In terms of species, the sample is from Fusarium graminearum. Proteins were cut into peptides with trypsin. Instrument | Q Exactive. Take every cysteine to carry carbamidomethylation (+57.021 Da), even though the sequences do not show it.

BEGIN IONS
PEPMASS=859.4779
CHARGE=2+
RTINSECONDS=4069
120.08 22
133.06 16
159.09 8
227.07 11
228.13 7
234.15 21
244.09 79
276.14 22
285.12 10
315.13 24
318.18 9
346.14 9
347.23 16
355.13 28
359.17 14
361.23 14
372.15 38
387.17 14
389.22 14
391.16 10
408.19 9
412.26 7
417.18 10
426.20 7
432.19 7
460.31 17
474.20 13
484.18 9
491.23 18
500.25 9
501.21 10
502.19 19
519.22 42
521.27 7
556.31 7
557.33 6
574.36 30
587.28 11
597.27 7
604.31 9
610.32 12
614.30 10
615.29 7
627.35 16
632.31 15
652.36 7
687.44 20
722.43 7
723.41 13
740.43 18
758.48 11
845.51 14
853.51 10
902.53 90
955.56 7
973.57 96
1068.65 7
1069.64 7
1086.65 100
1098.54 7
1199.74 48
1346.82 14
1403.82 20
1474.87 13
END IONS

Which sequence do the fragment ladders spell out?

Precursor record: m/z 859.4779 | charge 2+ | neutral mass 1716.941 Da.

y series, reading in from the C-terminus, initial value water plus a proton (19.018):
y2 234.15: +215.13 = tentatively K + S, order unknown
y3 347.23: +113.08 = L/I
y4 460.31: +113.08 = L/I
y5 574.36: +114.05 = N
y6 687.44: +113.08 = L/I
y7 758.48: +71.04 = A
y8 845.51: +87.03 = S
y9 902.53: +57.02 = G
y10 973.57: +71.04 = A
y11 1086.65: +113.08 = L/I
y12 1199.74: +113.09 = L/I
y13 1346.82: +147.08 = F
y 1474.87: +128.05 = tentatively Q, or A + G, order unknown
Last y ion to whole peptide (MH+): 243.08 = tentatively D + Q, or E + N, order unknown

b-ion series, N-terminus onward, starting at 1.007 (a proton):
b2 244.09: +243.08 = tentatively D + Q, or E + N, or G + W, order unknown
b3 315.13: +71.04 = A
b4 372.15: +57.02 = G
b5 519.22: +147.07 = F
b6 632.31: +113.09 = L/I

These singly charged ions give only part of the sequence: <gap 243.08>AGFLLAGSALNLL<gap 215.13>. Read L as L or I.

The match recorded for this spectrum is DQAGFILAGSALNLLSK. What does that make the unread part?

243.08 = DQ (calculated 243.086)
215.13 = SK (calculated 215.127)
Whole peptide: calculated 1716.941 Da, measured 1716.941.

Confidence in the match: confident, 99%
What each peak is: 120.08 imm(F), 227.07 b(2)-NH3+, 228.13 LN internal, 234.15 y(2)+, 244.09 b(2)+, 276.14 AGF internal, 315.13 b(3)+, 318.18 GFI internal, 347.23 y(3)+, 355.13 b(4)-NH3+, 372.15 b(4)+, 389.22 AGFI internal, 412.26 ALNL internal, 460.31 y(4)+, 491.23 a(5)+, 501.21 b(5)-H2O+, 502.19 b(5)-NH3+, 519.22 b(5)+, 557.33 y(5)-NH3+, 574.36 y(5)+, 604.31 a(6)+, 614.30 b(6)-H2O+, 615.29 b(6)-NH3+, 632.31 b(6)+, 687.44 y(6)+, 758.48 y(7)+, 845.51 y(8)+, 902.53 y(9)+, 955.56 y(10)-H2O+, 973.57 y(10)+, 1068.65 y(11)-H2O+, 1069.64 y(11)-NH3+, 1086.65 y(11)+, 1199.74 y(12)+, 1346.82 y(13)+, 1403.82 y(14)+, 1474.87 y(15)+